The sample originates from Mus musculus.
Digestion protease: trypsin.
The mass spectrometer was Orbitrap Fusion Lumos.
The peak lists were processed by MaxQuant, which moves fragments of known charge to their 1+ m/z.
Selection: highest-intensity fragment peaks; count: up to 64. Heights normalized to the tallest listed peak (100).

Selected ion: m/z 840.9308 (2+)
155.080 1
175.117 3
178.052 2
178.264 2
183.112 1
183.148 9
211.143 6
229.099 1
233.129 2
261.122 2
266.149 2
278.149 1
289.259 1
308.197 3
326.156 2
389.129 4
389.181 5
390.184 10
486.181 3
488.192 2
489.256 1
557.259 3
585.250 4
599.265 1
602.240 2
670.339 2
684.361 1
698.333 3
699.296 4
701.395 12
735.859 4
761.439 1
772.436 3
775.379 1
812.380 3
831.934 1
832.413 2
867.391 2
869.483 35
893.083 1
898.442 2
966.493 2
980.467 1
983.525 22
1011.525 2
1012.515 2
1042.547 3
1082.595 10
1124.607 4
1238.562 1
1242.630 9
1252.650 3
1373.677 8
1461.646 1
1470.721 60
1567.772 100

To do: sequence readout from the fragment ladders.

Precursor m/z 840.9308 at 2+ works out to 1679.847 Da neutral mass.

Reading the y ions from the C-terminus, with water plus a proton (19.018) as the start:
y1 175.117: +156.099 = R
y? 701.395: +526.278 = a gap (residues unknown)
y? 772.436: +71.041 = A
y? 869.483: +97.047 = P
y? 983.525: +114.042 = N
y? 1082.595: +99.070 = V
y? 1242.630: +160.035 = C(+57.02)
y? 1373.677: +131.047 = M
y? 1470.721: +97.044 = P
y? 1567.772: +97.051 = P
From the last y ion to the whole peptide (MH+): 113.08 = L/I

b series | from N-terminus | start H+ (1.007):
b2 211.143: +210.136 = tentatively L/I + P, order unknown
b3 308.197: +97.054 = P
b5 599.265: +291.068 = tentatively C(+57.02) + M, order unknown
b6 698.333: +99.068 = V
b7 812.380: +114.047 = N
b9 980.467: +168.087 = tentatively A + P, order unknown

Putting the steps together: LPPMC[Carbamidomethyl]VNPA<gap 526.278>R. This is not a full sequence. Mass does not tell L from I, so L stands for either.

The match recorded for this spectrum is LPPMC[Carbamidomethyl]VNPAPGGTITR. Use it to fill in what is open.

The gap of 526.278 is PGGTIT, calculated 526.275.
Total: 1679.849 Da calculated, 1679.847 Da from the precursor.

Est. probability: 0.99
Labelled peaks:
175.117  y1
701.395  y7
772.436  y8
869.483  y9
983.525  y10
1082.595  y11
1242.630  y12
1373.677  y13
1470.721  y14
735.859  y14++
1567.772  y15
211.143  b2
308.197  b3
599.265  b5
698.333  b6
812.380  b7
980.467  b9
684.361  y7-NH3
966.493  y10-NH3
775.379  y15-H2O++
183.148  a2
670.339  a6
831.934  parent-H2O++
832.413  parent-NH3++
155.080  int. PG
229.099  int. PM
266.149  int. PAP
326.156  int. PPM
389.129  int. PMC[Carbamidomethyl]
486.181  int. PPMC[Carbamidomethyl]
585.250  int. PPMC[Carbamidomethyl]V
602.240  int. PMC[Carbamidomethyl]VN
699.296  int. PPMC[Carbamidomethyl]VN